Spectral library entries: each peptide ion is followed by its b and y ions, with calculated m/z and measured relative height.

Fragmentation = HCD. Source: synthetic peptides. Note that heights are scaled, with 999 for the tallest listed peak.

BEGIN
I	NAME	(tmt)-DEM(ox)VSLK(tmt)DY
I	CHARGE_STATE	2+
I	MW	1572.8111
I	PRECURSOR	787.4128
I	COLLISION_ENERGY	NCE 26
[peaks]
1229.629 | 70 y8
1100.586 | 70 y7
953.551 | 130 y6
920.460 | 80 b6
854.482 | 320 y5
807.376 | 80 b5
767.450 | 140 y4
720.344 | 170 b4
696.876 | 999 b8^2
654.366 | 150 y3
639.362 | 230 b7^2
621.275 | 110 b3
474.240 | 250 b2
345.197 | 290 b1
END

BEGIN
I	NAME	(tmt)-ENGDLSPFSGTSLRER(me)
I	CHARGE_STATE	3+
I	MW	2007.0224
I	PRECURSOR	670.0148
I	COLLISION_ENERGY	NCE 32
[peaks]
1163.617 | 40 y10
1089.541 | 60 b8
910.455 | 220 b15^2
845.934 | 60 b14^2
845.420 | 480 b6
832.464 | 70 y7
825.416 | 190 y15^2
768.394 | 40 y14^2
758.388 | 230 b5
682.370 | 999 y12^2
645.304 | 699 b4
625.828 | 100 y11^2
582.312 | 290 y10^2
530.277 | 30 b3
460.251 | 70 y8^2
416.735 | 40 y7^2
359.213 | 80 b1
337.701 | 40 y5^2
318.177 | 40 y2
237.643 | 20 y3^2
189.135 | 380 y1
END

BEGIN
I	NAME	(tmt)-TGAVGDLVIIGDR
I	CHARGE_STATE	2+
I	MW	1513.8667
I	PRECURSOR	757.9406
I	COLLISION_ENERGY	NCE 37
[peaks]
1340.762 | 160 b12
1225.735 | 10 b11
1184.663 | 270 y12
1168.714 | 50 b10
1127.642 | 60 y11
1056.605 | 210 y10
1055.630 | 220 b9
957.536 | 220 y9
942.546 | 549 b8
900.515 | 60 y8
843.477 | 549 b7
785.488 | 779 y7
730.393 | 999 b6
672.404 | 80 y6
615.366 | 70 b5
573.336 | 110 y5
558.345 | 230 b4
460.251 | 130 y4
459.276 | 430 b3
388.239 | 180 b2
347.167 | 150 y3
331.218 | 270 b1
290.146 | 50 y2
175.119 | 979 y1
END

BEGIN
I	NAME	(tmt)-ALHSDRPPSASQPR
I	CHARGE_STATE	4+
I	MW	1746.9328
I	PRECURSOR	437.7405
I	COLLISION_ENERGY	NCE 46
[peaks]
839.437 | 170 y8
753.409 | 40 b5
742.384 | 160 y7
724.374 | 30 y13^2
645.331 | 100 y6
599.302 | 60 y11^2
595.828 | 20 b9^2
558.299 | 70 y5
555.786 | 10 y10^2
551.350 | 40 b3
525.281 | 20 b13^3
498.273 | 40 y9^2
487.262 | 110 y4
455.259 | 30 b6^2
420.222 | 40 y8^2
414.291 | 529 b2
400.230 | 30 y3
377.208 | 40 b5^2
371.696 | 30 y7^2
336.193 | 20 b7^3
319.695 | 30 b4^2
303.842 | 10 b6^3
301.207 | 999 b1
276.179 | 50 b3^2
272.172 | 200 y2
175.119 | 190 y1
END

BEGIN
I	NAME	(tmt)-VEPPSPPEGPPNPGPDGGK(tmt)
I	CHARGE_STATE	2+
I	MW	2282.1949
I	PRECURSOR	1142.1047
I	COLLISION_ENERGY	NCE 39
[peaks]
1544.791 | 110 y14
1447.738 | 50 y13
1427.737 | 30 b12
1350.685 | 20 y12
1221.642 | 110 y11
1216.641 | 10 b10
1164.621 | 190 y10
1119.588 | 70 b9
1067.568 | 110 y9
1062.567 | 60 b8
913.468 | 180 y17^2
856.473 | 999 y7
816.415 | 20 y15^2
772.899 | 330 y14^2
759.420 | 90 y6
739.419 | 260 b5
724.373 | 20 y13^2
702.398 | 210 y5
652.387 | 20 b4
611.325 | 10 y11^2
582.814 | 110 y10^2
555.334 | 180 b3
490.319 | 639 y3
458.281 | 889 b2
433.297 | 60 y2
376.276 | 90 y1
329.239 | 390 b1
END

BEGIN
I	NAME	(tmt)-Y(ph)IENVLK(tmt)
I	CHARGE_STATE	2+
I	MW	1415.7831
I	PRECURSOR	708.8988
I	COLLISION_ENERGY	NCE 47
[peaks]
1041.522 | 20 b6
944.598 | 30 y6
928.438 | 80 b5
831.514 | 60 y5
829.369 | 450 b4
715.327 | 270 b3
702.471 | 60 y4
588.428 | 90 y3
586.284 | 160 b2
489.360 | 360 y2
473.200 | 999 b1
376.276 | 719 y1
END

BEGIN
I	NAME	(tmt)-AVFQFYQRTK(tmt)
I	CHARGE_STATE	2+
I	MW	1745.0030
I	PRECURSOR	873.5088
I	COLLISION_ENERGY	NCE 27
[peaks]
1445.810 | 296 y9
1370.742 | 74 b9
1346.742 | 444 y8
1269.694 | 111 b8
1199.673 | 296 y7
1071.615 | 296 y6
985.534 | 111 b6
924.546 | 296 y5
822.471 | 259 b5
761.483 | 148 y4
723.409 | 185 y9^2
685.875 | 185 b9^2
675.403 | 370 b4
673.875 | 74 y8^2
635.351 | 185 b8^2
633.424 | 222 y3
600.340 | 74 y7^2
547.344 | 296 b3
477.323 | 222 y2
400.276 | 999 b2
376.276 | 518 y1
301.207 | 814 b1
END

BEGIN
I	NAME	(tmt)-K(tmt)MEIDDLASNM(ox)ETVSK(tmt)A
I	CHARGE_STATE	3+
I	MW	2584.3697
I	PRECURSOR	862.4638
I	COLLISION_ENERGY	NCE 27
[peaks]
1374.770 | 20 b8
1211.614 | 10 y9
1026.523 | 20 b14^2
976.989 | 30 b13^2
926.465 | 50 b12^2
861.944 | 999 b11^2
788.426 | 60 b10^2
734.461 | 50 y5
731.405 | 50 b9^2
687.889 | 100 b8^2
652.370 | 60 b7^2
633.413 | 40 y4
595.828 | 100 b6^2
538.315 | 50 b5^2
534.345 | 90 y3
447.313 | 30 y2
424.259 | 20 b3^2
END

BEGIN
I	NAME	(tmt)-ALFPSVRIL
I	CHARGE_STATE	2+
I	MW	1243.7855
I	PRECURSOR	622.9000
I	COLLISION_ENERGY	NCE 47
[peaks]
944.593 | 70 y8
844.513 | 50 b6
831.509 | 110 y7
745.445 | 260 b5
684.440 | 230 y6
658.413 | 40 b4
587.388 | 20 y5
561.360 | 999 b3
500.811 | 70 b7^2
500.355 | 20 y4
414.291 | 919 b2
401.287 | 40 y3
301.207 | 719 b1
245.186 | 80 y2
132.102 | 60 y1
END

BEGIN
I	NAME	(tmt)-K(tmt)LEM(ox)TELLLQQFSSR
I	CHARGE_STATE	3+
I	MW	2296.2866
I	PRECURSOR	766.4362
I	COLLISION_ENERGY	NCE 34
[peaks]
1220.663 | 125 y10
1091.621 | 250 y9
978.537 | 375 y8
865.453 | 624 y7
773.470 | 250 b9^2
752.369 | 749 y6
716.928 | 874 b8^2
660.386 | 874 b7^2
624.310 | 375 y5
603.844 | 874 b6^2
539.323 | 125 b5^2
496.251 | 250 y4
488.799 | 125 b4^2
415.281 | 999 b3^2
350.760 | 250 b2^2
349.183 | 250 y3
294.218 | 125 b1^2
175.119 | 375 y1
END